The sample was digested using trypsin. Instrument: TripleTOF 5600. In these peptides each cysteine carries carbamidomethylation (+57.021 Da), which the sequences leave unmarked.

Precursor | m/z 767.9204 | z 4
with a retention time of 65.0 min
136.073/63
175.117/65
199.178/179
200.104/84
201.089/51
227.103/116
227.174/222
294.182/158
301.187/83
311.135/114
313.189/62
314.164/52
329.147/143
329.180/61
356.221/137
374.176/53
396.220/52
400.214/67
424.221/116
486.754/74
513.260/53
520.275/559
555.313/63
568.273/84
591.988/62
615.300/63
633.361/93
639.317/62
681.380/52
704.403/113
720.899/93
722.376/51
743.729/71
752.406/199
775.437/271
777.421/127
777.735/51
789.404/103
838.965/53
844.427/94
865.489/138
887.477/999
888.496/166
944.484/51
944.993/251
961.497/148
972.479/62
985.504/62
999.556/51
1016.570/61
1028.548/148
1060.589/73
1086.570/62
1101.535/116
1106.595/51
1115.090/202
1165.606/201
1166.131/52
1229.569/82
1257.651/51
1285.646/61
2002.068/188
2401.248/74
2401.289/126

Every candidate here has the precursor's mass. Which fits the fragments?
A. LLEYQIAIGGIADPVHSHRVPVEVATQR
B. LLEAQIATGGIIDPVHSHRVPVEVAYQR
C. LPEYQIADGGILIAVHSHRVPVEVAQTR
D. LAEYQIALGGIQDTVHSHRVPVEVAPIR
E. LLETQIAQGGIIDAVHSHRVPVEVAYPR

LLEAQIATGGIIDPVHSHRVPVEVAYQR, option B. Tally of matched b and y ions: 4 for A, 19 for B, 2 for C, 3 for D and 4 for E.

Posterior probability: 0.99
Assignments:
mz,ion
887.477,y15^2+
944.993,y16^2+
227.174,b2
1115.090,y20^2+
1165.606,y21^2+
2002.068,y17
199.178,a2
961.497,y8
329.147,internal EAQ
356.221,b3
777.421,y21^3+
2401.289,y22
424.221,y7-17^2+
311.135,internal EAQ-18
789.404,y13^2+
720.899,y12^2+
200.104,internal AQ
1060.589,y9
743.729,y20^3+
175.117,y1
555.313,b5
136.073,Y immonium
313.189,internal AQI
591.988,y15^3+
1086.570,y19^2+
329.180,internal TGGI
838.965,y14^2+
201.089,internal EA
944.484,y8-17
1106.595,y20-17^2+